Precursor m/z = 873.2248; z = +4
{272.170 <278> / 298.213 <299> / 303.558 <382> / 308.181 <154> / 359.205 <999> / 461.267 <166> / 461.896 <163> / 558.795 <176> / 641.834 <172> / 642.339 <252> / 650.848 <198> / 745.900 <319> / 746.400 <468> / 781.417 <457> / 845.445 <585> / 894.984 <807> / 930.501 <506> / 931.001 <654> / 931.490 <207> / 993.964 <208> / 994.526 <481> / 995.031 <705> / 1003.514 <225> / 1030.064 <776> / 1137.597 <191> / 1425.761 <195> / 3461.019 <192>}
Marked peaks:
y3: 359.205
y16 2+: 894.984
y19 2+: 1030.064
y18 2+ isotope: 995.031
y17 2+ isotope: 931.001
b9: 845.445
y17 2+: 930.501
y18 2+: 994.526
y13 2+ isotope: 746.400
y14 2+: 781.417
y13 2+: 745.900
b3: 298.213
b11: 1003.514
Leading candidate: IALFGATGNTGLTTLAQAVQAGYEVTVLVRDPSR
Assignment confidence: 0.90
Modified residues: none; Elemental formula: C154H253N43O49; Calculated mass: 3488.8627 Da; Backbone bonds with an ion: 10 of 33; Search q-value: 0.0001; Source protein: Flavin reductase (NADPH) (BLVRB, P52556); Protein positions: 6-39; Species: Bos taurus; Measured neutral mass: 3488.870 Da; Residues the ladder does not order: I1-L3, F4-N9, T10-G11, L12-L15, V19-Q20, G22-D31, P32-R34

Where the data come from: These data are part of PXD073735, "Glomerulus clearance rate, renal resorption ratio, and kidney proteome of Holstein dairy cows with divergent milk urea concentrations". Taxonomy: Bos taurus. Sample details: strain: German Holstein; material: kidney cortex and medulla; medium: total mixed ration, 15% crude protein. The proteins were cleaved with trypsin. Data were collected on Q Exactive HF.